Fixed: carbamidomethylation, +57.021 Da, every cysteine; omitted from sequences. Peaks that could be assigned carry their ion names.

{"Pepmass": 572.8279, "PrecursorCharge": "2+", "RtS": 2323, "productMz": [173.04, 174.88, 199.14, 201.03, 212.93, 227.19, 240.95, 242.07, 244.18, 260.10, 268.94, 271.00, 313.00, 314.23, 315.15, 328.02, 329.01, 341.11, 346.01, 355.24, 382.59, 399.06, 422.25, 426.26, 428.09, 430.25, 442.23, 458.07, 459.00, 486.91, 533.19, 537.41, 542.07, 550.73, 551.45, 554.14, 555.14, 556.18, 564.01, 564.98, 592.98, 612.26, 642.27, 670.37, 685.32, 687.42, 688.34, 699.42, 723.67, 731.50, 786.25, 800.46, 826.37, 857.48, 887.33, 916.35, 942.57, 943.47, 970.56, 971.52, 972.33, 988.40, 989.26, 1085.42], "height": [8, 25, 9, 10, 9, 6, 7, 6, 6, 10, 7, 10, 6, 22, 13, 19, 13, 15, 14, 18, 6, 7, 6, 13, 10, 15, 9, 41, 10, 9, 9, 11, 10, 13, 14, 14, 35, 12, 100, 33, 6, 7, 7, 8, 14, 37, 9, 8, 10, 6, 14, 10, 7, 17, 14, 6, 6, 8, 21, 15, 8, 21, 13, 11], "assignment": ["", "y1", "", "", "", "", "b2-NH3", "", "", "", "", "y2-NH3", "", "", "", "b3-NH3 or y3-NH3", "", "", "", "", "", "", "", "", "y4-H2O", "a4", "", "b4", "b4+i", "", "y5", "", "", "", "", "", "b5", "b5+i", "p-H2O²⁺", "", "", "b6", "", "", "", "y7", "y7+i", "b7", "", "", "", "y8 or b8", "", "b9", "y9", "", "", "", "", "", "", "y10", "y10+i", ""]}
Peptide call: RTSLPGSTGLR
Confidence: firm
Mods: none; Calculated mass: 1143.6360 Da; Mass error: +4.6 ppm; Share of listed intensity explained: 48%; Backbone bonds with an ion: 8 of 10; Organism: Escherichia coli; Order not fixed by the main ion series: S3-L4, T8-G9

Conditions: Material from Escherichia coli was analysed. The sample: material: cells. Digestion: trypsin. Instrument: LTQ Orbitrap Elite (fragmentation by CID). Fragment tolerance: 0.5 m/z.